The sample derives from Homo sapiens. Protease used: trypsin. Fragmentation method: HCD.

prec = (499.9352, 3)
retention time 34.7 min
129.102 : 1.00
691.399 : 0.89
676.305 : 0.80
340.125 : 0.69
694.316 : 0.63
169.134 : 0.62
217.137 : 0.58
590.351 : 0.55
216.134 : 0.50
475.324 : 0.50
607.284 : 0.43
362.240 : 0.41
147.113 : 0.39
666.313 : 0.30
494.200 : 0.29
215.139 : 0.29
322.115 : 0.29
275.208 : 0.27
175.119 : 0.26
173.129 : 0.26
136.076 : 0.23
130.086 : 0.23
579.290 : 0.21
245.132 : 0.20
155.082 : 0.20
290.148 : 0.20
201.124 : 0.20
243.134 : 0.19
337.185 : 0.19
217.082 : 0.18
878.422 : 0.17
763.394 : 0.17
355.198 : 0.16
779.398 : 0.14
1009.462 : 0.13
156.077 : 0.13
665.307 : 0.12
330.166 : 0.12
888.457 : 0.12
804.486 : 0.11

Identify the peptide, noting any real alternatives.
{"SDHPGISITDLSKK": "confident, 99%"}

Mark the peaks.
129.102 is y(1)-H2O | 130.086 is y(1)-NH3 | 147.113 is y(1) | 155.082 is internal PG | 173.129 is internal IS-CO | 201.124 is internal IS | 215.139 is internal IT | 216.134 is internal SK | 217.082 is internal TD | 275.208 is y(2) | 322.115 is b(3)-H2O | 330.166 is internal ITD | 340.125 is b(3) | 355.198 is internal PGIS | 362.240 is y(3) | 475.324 is y(4) | 494.200 is b(5) | 579.290 is a(6) | 590.351 is y(5) | 607.284 is b(6) | 676.305 is b(7)-H2O | 691.399 is y(6) | 694.316 is b(7) | 804.486 is y(7)